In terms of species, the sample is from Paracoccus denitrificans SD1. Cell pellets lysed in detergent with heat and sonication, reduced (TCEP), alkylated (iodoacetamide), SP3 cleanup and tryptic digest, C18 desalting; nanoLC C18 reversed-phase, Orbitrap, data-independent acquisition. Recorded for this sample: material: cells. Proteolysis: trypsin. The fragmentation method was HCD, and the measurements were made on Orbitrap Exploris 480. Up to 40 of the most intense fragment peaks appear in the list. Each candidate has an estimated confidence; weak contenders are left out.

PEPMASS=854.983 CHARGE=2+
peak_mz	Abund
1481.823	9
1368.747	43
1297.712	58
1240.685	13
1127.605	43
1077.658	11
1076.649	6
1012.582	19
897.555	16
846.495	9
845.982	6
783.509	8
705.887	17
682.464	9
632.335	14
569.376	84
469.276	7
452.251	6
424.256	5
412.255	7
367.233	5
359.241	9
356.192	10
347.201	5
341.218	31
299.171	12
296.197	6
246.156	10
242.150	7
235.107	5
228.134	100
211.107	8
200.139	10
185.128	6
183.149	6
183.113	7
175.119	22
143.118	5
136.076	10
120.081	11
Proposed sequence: INIAGLN[Deamidated]DNTIPILAR (0.99)
Elemental formula: C75H129N21O24
Calculated mass: 1707.9519 Da
Intensity explained: 82%
Protein match: Aromatic-amino-acid aminotransferase (tyrB, P95468)
Location: 372-387
Stretches of unproven order: I1-N2, P12-I13
Peak annotations:
* 175.119 = y1 +R
* 246.156 = y2 +A
* 359.241 = y3 +L
* 569.376 = y5 +PI
* 682.464 = y6 +I
* 783.509 = y7 +T
* 897.555 = y8 +N
* 1012.582 = y9 +D
* 1127.605 = y10 +N[Deamidated]
* 1240.685 = y11 +L
* 1297.712 = y12 +G
* 1368.747 = y13 +A
* 1481.823 = y14 +I
* 228.134 = b2 +IN
* 341.218 = b3 +I
* 412.255 = b4 +A
* 469.276 = b5 +G
* 211.107 = b2-NH3
* 452.251 = b5-NH3
* 200.139 = a2
* 845.982 = precursor-H2O++
* 185.128 = int. IA
* 242.150 = int. IAG
* 299.171 = int. NIA
* 356.192 = int. NIAG